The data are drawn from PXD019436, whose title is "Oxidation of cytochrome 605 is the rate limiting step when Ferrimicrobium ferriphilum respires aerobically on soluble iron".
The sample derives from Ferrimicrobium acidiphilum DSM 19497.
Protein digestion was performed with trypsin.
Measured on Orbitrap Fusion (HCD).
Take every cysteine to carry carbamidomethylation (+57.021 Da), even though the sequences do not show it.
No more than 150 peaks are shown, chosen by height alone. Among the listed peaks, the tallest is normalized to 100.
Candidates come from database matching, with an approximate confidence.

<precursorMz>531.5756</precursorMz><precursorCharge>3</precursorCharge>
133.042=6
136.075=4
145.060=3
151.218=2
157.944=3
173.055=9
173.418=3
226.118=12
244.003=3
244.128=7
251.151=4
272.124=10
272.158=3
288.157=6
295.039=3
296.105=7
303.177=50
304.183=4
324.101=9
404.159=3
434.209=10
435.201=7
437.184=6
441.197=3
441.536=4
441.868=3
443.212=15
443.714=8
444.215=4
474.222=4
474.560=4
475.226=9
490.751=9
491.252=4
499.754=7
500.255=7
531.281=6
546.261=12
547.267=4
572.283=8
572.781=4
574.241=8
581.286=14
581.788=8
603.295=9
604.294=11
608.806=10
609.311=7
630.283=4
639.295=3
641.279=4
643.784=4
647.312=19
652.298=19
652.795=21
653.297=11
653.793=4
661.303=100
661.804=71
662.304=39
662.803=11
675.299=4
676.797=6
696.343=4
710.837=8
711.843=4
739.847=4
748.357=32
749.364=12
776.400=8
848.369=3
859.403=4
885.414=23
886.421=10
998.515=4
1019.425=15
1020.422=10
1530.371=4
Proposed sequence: DGVCYLHTTAGDQR
P(correct): 99%
Other candidates: -
Modifications: only the fixed ones
Chemical formula: C65H101N21O24S
Theoretical neutral mass: 1591.7049 Da
Error: +0.0 ppm
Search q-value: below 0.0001
Observed mass: 1591.705 Da
Ion assignments: 303.177 (y(2) +QR); 475.226 (y(4) +GD); 546.261 (y(5) +A); 647.312 (y(6) +T); 748.357 (y(7) +T); 885.414 (y(8) +H); 443.212 (y(8)^2); 499.754 (y(9)^2 +L); 581.286 (y(10)^2 +Y); 661.303 (y(11)^2 +C); 710.837 (y(12)^2 +V); 173.055 (b(2) +DG); 272.124 (b(3) +V); 630.283 (y(6)-NH3); 434.209 (y(8)-H2O^2); 490.751 (y(9)-H2O^2); 572.283 (y(10)-H2O^2); 652.298 (y(11)-H2O^2); 145.060 (a(2)); 244.128 (a(3)); 251.151 (internal-LH); 296.105 (internal-CY-CO); 324.101 (internal-CY); 437.184 (internal-CYL); 574.241 (internal-CYLH); 133.042 (imm(C(cam))); 136.075 (imm(Y)); 304.183 (y(2) 13C); 443.714 (y(8)^2 13C); 444.215 (y(8)^2 13C2); 491.252 (y(9)-H2O^2 13C); 500.255 (y(9)^2 13C); 547.267 (y(5) 13C); 572.781 (y(10)-H2O^2 13C); 581.788 (y(10)^2 13C); 652.795 (y(11)-H2O^2 13C); 653.297 (y(11)-H2O^2 13C2); 653.793 (y(11)-H2O^2 13C3); 661.804 (y(11)^2 13C); 662.304 (y(11)^2 13C2); 662.803 (y(11)^2 13C3); 749.364 (y(7) 13C); 886.421 (y(8) 13C)